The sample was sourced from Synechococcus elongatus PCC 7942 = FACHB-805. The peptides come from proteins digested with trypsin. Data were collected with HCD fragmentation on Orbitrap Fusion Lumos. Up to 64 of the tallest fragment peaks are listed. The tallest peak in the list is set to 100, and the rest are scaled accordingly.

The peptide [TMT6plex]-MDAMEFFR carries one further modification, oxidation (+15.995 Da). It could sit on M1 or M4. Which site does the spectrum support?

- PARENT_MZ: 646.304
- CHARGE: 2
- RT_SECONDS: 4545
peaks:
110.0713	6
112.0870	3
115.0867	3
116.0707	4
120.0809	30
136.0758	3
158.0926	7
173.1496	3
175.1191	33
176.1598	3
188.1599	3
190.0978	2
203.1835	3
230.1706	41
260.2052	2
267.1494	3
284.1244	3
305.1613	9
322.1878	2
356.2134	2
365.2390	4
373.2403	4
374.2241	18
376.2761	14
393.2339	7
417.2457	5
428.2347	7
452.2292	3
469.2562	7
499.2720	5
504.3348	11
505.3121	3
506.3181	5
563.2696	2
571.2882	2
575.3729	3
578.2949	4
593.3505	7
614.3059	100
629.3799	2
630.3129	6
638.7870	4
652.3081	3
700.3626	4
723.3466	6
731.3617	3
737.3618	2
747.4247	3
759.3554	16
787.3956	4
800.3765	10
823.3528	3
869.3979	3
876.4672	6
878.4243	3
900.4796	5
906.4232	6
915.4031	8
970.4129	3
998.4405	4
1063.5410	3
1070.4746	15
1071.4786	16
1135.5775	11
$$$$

M1 carries the modification: [TMT6plex]-M[Oxidation]DAMEFFR. Looking at b3 at 563.2696, y6 at 800.3765 and y7 at 915.4031, the match is with M1, not with M4.

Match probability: 0.99
Peak identities: [(614.3059, "precursor-CH4SO²⁺"), (230.1706, "whole tag"), (175.1191, "y1"), (120.0809, "Imm-F"), (759.3554, "b5-CH4SO"), (800.3765, "y6"), (305.1613, "y2-NH3"), (915.4031, "y7"), (469.2562, "y3"), (158.0926, "y1-NH3"), (428.2347, "b2-CH4SO"), (630.3129, "b4-CH4SO"), (906.4232, "b6-CH4SO"), (499.2720, "b3-CH4SO"), (823.3528, "b5"), (452.2292, "y3-NH3"), (112.0870, "Imm-R-NH3"), (970.4129, "b6"), (563.2696, "b3"), (322.1878, "y2")]
Another precursor seems to contribute: [TMT6plex]-YLSPGELER (2+), giving y3 417.2457, b2 506.3181, b3 593.3505, y6 700.3626, b5 747.4247, y7 787.3956, b6 876.4672, y8 900.4796